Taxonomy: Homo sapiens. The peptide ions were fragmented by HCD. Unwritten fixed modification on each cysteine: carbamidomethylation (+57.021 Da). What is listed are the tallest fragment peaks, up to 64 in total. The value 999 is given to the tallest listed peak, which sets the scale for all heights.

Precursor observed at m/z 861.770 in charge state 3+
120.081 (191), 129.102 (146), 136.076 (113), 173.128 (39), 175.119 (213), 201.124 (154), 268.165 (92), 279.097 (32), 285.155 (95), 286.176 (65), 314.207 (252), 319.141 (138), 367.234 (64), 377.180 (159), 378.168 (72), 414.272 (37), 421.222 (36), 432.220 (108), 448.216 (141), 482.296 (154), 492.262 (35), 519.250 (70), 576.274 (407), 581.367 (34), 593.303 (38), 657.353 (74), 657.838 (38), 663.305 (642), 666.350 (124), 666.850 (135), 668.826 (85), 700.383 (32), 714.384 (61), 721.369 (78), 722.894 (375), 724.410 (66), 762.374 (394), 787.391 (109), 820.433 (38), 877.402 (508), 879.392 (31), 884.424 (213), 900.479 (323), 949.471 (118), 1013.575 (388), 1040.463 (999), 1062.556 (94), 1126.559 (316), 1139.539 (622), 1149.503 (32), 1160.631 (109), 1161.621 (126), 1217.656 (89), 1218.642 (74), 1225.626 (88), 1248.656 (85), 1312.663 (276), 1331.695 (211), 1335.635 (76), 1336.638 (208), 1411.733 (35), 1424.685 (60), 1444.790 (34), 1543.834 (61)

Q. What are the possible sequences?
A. {"KVASTENGIIFGNIVYDVSGAASDR": 0.99}

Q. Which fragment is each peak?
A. y(10) (1040.463) | y(7) (663.305) | y(11) (1139.539) | y(9) (877.402) | y(6) (576.274) | y(8) (762.374) | b(14)++ (722.894) | b(9) (900.479) | y(1) (175.119) | b(13) (1331.695) | imm. F (120.081) | y(3) (377.180) | y(4) (448.216) | int(FGN) (319.141) | b(13)++ isotope (666.850) | b(13)++ (666.350) | imm. Y (136.076) | b(8) (787.391) | b(11) (1160.631) | int(NGI) (285.155) | b(12) (1217.656) | b(13)-H2O++ (657.353) | int(VYD) (378.168) | y(5) (519.250) | b(15) (1543.834) | b(14)-NH3++ (714.384) | b(13)-NH3++ (657.838) | b(14) (1444.790) | int(YD) (279.097)

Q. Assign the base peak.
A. The signal at m/z 1040.463 is annotated y(10): the last 10 residues (YDVSGAASDR), charge 1+.

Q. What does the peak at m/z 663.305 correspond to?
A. m/z 663.305 is due to y(7), that is, the last 7 residues (SGAASDR), charge 1+.

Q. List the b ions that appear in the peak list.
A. b8, b9, b11, b12, b13, b14 and b15.